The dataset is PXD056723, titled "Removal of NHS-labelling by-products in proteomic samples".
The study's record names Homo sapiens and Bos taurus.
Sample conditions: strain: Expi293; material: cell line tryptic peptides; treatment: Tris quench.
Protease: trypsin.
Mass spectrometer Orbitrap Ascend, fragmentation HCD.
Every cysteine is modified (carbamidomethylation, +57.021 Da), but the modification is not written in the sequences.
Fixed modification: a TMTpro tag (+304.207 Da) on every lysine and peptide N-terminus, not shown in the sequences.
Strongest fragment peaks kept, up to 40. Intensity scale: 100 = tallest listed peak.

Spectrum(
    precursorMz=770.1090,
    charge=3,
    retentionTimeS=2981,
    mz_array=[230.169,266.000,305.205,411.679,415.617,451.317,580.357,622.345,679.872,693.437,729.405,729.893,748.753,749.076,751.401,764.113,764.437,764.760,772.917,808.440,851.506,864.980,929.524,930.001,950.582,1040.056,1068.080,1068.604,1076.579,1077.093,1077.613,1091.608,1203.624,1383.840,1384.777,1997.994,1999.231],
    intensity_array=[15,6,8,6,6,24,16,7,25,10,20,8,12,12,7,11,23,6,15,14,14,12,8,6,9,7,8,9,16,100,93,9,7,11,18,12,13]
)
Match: GKFNTSDVSAIEK
Posterior probability: 99%
Mods: only the fixed ones
Molecular formula: C84[13C]21H173N19[15N]6O31
Precursor mass error: -8.8 ppm
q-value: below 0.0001
Observed mass: 2307.305 Da
Order not fixed by the main ion series: G1-D7
What each peak is: 451.317 is y1+ | 580.357 is y2+ | 693.437 is y3+ | 851.506 is y5+ | 950.582 is y6+ | 679.872 is b7++ | 729.405 is b8++ | 772.917 is b9++ | 808.440 is b10++ | 864.980 is b11++ | 764.113 is precursor-H2O+++ | 764.437 is precursor-NH3+++